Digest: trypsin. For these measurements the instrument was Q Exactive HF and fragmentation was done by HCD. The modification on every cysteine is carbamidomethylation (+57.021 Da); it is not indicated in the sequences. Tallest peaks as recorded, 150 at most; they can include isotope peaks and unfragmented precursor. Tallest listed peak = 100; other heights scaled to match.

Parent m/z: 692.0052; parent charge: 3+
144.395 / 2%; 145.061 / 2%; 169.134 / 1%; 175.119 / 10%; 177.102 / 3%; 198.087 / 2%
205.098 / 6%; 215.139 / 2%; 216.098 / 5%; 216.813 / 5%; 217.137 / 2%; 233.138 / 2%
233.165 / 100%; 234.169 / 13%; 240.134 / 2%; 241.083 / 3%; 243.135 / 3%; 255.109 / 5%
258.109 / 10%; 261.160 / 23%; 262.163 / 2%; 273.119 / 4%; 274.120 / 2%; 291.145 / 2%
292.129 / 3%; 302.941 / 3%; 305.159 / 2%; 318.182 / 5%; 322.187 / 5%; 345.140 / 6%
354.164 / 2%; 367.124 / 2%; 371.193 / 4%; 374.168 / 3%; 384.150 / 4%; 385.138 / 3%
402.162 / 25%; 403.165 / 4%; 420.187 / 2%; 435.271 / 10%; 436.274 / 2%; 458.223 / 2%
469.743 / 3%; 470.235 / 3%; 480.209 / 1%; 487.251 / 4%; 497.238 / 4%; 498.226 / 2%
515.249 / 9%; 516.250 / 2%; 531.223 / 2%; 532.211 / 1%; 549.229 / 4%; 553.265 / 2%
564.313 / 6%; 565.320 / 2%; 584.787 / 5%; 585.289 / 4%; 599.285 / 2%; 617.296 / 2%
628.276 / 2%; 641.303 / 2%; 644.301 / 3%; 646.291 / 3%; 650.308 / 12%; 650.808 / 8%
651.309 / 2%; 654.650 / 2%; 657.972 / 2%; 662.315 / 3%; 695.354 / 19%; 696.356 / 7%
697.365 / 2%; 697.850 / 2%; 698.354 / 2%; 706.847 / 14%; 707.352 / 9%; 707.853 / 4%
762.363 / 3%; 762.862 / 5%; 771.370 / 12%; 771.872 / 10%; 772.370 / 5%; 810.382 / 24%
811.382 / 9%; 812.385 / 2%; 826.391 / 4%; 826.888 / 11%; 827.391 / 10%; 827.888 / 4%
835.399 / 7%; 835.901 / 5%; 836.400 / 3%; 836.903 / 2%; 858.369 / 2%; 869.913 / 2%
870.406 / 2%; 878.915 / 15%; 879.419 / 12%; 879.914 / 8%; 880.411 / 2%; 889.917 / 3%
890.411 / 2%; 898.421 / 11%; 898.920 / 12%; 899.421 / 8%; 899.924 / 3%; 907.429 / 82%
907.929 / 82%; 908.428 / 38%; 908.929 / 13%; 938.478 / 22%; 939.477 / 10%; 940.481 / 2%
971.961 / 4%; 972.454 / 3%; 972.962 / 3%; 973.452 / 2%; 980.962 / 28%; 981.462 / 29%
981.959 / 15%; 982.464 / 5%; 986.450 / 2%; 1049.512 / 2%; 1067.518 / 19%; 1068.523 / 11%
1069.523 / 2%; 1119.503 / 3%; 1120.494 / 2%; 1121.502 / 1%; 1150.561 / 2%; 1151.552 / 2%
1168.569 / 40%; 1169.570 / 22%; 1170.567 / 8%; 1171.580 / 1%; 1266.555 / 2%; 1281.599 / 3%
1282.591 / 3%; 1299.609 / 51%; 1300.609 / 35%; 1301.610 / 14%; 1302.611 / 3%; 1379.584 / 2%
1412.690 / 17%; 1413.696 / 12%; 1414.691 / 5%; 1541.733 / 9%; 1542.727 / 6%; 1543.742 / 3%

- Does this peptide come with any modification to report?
  No modifications to list.

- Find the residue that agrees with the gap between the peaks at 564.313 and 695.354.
  The distance between the peaks is 131.041, which fits the residue mass of methionine (M), 131.040.

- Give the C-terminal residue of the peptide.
  That is arginine (R).

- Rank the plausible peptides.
  LFGSQEIMTEKDMELFR
How sure: high

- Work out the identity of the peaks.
  145.061 int. GS, 175.119 y1, 177.102 int. FG-CO, 198.087 int. SQ-H2O, 205.098 int. FG, 215.139 int. EI-CO, 216.098 int. SQ, 233.165 a2, 234.169 a2 13C, 243.135 int. EI, 255.109 int. GSQ-H2O, 258.109 int. QE, 261.160 b2, 262.163 b2 13C, 273.119 int. GSQ, 274.120 int. FGS-H2O, 292.129 int. FGS, 305.159 y2-NH3, 318.182 b3, 322.187 y2, 345.140 int. SQE, 371.193 int. QEI, 402.162 int. GSQE, 403.165 int. GSQE 13C, 420.187 int. FGSQ, 435.271 y3, 436.274 y3 13C, 458.223 int. SQEI, 469.743 y7++, 564.313 y4, 565.320 y4 13C, 584.787 y9++, 585.289 y9++ 13C, 641.303 y10-H2O++, 644.301 b6-H2O, 650.308 y10++, 650.808 y10++ 13C, 651.309 y10++ 13C2, 662.315 b6, 695.354 y5, 696.356 y5 13C, 697.365 y5 13C2, 697.850 y11-H2O++, 698.354 y11-H2O++ 13C, 706.847 y11++, 707.352 y11++ 13C, 707.853 y11++ 13C2, 762.363 y12-H2O++, 762.862 y12-NH3++, 771.370 y12++, 771.872 y12++ 13C, 772.370 y12++ 13C2, 810.382 y6, 811.382 y6 13C, 812.385 y6 13C2, 826.391 y13-H2O++, 826.888 y13-NH3++, 827.391 y13-NH3++ 13C, 827.888 y13-NH3++ 13C2, 835.399 y13++, 835.901 y13++ 13C, 836.400 y13++ 13C2, 836.903 y13++ 13C3, 869.913 y14-H2O++, 878.915 y14++, 879.419 y14++ 13C, 879.914 y14++ 13C2, 880.411 y14++ 13C3, 898.421 y15-H2O++, 898.920 y15-H2O++ 13C, 899.421 y15-H2O++ 13C2, 899.924 y15-H2O++ 13C3, 907.429 y15++, 907.929 y15++ 13C, 908.428 y15++ 13C2, 908.929 y15++ 13C3, 938.478 y7, 939.477 y7 13C, 940.481 y7 13C2, 971.961 y16-H2O++, 980.962 y16++, 981.462 y16++ 13C, 981.959 y16++ 13C2, 982.464 y16++ 13C3, 1049.512 y8-H2O, 1067.518 y8, 1068.523 y8 13C, 1069.523 y8 13C2, 1119.503 b10-NH3, 1150.561 y9-H2O, 1168.569 y9, 1169.570 y9 13C, 1170.567 y9 13C2, 1171.580 y9 13C3, 1281.599 y10-H2O, 1282.591 y10-NH3, 1299.609 y10, 1300.609 y10 13C, 1301.610 y10 13C2, 1302.611 y10 13C3, 1412.690 y11, 1413.696 y11 13C, 1414.691 y11 13C2, 1541.733 y12, 1542.727 y12 13C, 1543.742 y12 13C2

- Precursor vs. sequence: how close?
  Since the calculated m/z is 692.0043, the error works out to +1.3 ppm.